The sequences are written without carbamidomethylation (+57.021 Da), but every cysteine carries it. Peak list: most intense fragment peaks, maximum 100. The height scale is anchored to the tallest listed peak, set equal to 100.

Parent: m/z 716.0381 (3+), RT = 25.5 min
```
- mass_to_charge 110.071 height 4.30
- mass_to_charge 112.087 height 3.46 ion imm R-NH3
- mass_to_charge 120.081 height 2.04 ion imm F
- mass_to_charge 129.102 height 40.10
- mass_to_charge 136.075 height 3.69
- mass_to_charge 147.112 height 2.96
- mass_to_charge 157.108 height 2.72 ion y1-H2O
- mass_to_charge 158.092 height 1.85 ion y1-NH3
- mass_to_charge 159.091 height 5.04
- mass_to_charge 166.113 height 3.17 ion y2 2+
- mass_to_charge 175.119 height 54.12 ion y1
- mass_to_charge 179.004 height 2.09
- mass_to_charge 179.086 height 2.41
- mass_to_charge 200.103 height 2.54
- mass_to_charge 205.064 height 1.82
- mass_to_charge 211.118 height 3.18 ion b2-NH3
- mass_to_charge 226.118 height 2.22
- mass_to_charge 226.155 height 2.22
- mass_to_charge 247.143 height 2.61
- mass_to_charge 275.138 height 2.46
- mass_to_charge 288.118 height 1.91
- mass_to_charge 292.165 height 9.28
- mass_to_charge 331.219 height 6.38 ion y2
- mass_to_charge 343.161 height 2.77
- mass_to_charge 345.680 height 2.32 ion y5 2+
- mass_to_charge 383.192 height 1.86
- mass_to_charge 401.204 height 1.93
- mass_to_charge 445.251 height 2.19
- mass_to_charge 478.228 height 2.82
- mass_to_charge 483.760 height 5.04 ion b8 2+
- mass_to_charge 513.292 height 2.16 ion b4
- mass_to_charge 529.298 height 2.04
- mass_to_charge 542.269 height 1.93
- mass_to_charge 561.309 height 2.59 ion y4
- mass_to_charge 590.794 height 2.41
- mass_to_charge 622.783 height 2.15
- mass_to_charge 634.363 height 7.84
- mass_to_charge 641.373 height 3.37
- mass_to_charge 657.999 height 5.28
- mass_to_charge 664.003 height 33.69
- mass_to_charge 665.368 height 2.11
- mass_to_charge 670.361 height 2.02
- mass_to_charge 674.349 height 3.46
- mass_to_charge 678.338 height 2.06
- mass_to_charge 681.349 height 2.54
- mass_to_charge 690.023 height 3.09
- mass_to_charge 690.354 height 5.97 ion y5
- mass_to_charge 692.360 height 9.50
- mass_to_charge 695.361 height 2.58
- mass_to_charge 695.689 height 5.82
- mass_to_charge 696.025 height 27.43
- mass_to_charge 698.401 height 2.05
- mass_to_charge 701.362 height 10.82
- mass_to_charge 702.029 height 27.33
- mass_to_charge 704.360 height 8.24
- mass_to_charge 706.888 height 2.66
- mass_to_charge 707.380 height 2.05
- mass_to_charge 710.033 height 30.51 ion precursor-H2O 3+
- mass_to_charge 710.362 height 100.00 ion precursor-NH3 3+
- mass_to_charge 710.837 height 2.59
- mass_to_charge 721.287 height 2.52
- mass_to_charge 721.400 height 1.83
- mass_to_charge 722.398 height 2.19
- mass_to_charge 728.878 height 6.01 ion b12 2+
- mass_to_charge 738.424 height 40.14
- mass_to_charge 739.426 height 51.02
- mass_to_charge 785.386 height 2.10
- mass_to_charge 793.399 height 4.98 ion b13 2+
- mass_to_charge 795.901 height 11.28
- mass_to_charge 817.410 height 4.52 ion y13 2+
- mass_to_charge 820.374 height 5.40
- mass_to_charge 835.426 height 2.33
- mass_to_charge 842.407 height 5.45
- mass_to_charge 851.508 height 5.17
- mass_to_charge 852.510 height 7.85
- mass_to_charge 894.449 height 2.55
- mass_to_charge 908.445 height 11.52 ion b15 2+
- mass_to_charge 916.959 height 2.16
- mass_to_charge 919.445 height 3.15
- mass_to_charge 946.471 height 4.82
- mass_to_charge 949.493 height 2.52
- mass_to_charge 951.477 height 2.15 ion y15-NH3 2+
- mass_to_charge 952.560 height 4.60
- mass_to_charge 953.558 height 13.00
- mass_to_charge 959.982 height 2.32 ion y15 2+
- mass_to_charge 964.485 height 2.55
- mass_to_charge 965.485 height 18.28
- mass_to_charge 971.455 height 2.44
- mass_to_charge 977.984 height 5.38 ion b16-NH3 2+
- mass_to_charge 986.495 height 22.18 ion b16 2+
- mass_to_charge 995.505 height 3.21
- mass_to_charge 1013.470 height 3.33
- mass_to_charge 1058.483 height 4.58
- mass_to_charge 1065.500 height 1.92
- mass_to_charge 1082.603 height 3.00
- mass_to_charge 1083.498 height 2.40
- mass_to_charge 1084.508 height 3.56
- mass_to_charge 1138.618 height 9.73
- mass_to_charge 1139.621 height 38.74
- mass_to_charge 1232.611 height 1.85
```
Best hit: ARERPQVELTFEETERR - strong
PTMs: none
Chemical formula: C90H148N30O31
Precursor mass error: -0.1 ppm
Bonds covered: 7 of 16
Protein: Large ribosomal subunit protein mL40 (MRPL40, Q9NQ50)
Location: 98-114
Species: Homo sapiens
Measured neutral mass: 2145.092 Da
Another precursor seems to contribute: YKGETLPPVGVNR, 2+, precursor 715.39. Ions: b2 292.165, y4 445.251, b4 478.228, y6 641.373, b6 692.360, y7 738.424, y8 851.508, y9 952.560, y11 1138.618

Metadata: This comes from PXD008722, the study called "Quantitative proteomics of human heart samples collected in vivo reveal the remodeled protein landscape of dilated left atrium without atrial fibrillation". The sample was taken from Homo sapiens. The proteins had been digested by trypsin. Note that the data were acquired on Q Exactive with HCD fragmentation.